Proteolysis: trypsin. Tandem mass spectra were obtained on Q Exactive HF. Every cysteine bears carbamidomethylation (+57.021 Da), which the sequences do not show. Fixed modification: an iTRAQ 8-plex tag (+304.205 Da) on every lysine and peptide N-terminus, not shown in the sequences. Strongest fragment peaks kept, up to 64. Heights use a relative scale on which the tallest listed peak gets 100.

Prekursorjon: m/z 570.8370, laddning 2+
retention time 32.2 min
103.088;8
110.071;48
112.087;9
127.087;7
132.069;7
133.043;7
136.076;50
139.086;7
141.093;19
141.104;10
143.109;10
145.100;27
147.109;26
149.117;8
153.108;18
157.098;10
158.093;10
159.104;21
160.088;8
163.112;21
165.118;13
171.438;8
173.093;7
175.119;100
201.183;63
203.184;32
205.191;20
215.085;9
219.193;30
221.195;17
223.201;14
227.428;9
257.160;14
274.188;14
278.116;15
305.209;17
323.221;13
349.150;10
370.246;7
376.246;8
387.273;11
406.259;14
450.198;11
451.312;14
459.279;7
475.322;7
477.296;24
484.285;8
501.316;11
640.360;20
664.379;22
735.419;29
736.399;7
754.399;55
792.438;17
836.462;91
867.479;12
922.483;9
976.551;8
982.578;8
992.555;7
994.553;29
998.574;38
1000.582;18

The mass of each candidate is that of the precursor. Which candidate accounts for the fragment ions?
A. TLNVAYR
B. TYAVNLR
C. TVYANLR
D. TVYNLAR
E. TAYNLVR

Option: E; peptide: TAYNLVR. Matched b and y ion counts: 3 for A, 5 for B, 3 for C, 3 for D and 11 for E.

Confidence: firm, 99%
Assignments:
112.087 immonium R-NH3
136.076 immonium Y
158.093 y1-NH3
175.119 y1
257.160 y2-NH3
274.188 y2
349.150 int. AYN
370.246 y3-NH3
387.273 y3
406.259 b1
459.279 b2-H2O
477.296 b2
484.285 y4-NH3
501.316 y4
640.360 b3
664.379 y5
735.419 y6
736.399 b4-H2O
754.399 b4
867.479 b5